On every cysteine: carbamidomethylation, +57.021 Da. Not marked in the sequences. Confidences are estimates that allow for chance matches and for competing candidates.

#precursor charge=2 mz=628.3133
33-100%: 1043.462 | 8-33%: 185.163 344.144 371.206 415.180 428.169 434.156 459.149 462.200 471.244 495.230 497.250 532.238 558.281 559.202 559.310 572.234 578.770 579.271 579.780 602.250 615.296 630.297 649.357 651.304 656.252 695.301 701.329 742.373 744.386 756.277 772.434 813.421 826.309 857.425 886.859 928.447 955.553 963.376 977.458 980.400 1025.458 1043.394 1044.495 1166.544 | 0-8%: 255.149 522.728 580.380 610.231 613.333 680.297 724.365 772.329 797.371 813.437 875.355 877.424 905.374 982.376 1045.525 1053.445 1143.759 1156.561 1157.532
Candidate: VLDDAEEIHSK [secure, 99%]
Formula: C53H86N14O21
Mass error: +2.3 ppm
Explained intensity: 34%
Backbone bonds with an ion: 8 of 10
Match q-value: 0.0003
Measured neutral mass: 1254.612 Da
Assigned peaks: 371.206 -> y3; 613.333 -> y5; 742.373 -> y6; 813.421 -> y7; 928.447 -> y8; 1043.462 -> y9; 1156.561 -> y10; 578.770 -> y10^2; 772.329 -> b7; 724.365 -> y6-18; 1025.458 -> y9-18; 185.163 -> a2; 344.144 -> internal LDD

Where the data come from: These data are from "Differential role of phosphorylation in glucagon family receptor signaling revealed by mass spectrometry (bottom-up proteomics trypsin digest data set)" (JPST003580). Material from Homo sapiens was analysed. Sample details: strain: FreeStyle 293-F; material: cells; treatment: vehicle (DMSO); time: 10 min. The enzyme used for digestion was trypsin.